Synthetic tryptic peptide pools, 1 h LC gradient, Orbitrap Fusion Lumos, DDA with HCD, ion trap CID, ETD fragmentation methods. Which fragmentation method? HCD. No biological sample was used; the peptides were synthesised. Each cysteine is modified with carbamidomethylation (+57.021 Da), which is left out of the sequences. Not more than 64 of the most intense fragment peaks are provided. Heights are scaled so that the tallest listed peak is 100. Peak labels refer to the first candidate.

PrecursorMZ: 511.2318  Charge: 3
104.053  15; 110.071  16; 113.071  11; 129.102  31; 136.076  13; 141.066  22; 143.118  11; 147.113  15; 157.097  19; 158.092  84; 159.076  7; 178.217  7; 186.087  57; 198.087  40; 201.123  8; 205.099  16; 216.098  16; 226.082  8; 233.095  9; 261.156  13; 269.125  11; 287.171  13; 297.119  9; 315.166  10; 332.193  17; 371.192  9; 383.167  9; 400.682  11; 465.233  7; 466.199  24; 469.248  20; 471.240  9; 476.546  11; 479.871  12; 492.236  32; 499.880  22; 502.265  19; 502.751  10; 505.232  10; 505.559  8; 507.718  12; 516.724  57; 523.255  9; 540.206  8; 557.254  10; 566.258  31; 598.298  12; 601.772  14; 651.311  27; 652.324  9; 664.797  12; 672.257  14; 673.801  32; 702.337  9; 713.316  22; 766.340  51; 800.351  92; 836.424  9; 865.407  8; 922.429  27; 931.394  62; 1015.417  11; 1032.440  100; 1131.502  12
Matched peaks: 147.113 y1 +K; 261.156 y2 +N; 332.193 y3 +A; 469.248 y4 +H; 598.298 y5 +E; 713.316 y6 +D; 800.351 y7 +S; 400.682 y7++; 931.394 y8 +M; 466.199 y8++; 1032.440 y9 +T; 516.724 y9++; 1131.502 y10 +V; 566.258 y10++; 601.772 y11++ +A; 673.801 y13++ +GS; 186.087 b2 +NA; 129.102 y1-H2O; 315.166 y3-NH3; 1015.417 y9-NH3; 507.718 y9-H2O++; 557.254 y10-H2O++; 664.797 y13-H2O++; 226.082 b3-NH3; 383.167 b5-H2O; 158.092 a2; 505.232 parent-H2O+++; 505.559 parent-NH3+++; 766.340 parent++; 141.066 int SA-H2O; 159.076 int SA; 198.087 int AGS-H2O; 201.123 int VT; 205.099 int TM-CO; 216.098 int AGS; 233.095 int TM; 104.053 imm(M); 110.071 imm(H)
Ranking:
1. NAGSAVTMSDEHANK	99%
Formula: C60H98N20O25S | Precursor error: +0.2 ppm | Backbone bonds with an ion: 12 of 14 | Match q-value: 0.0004 | Order not shown by the fragments: N1-A2, G3-S4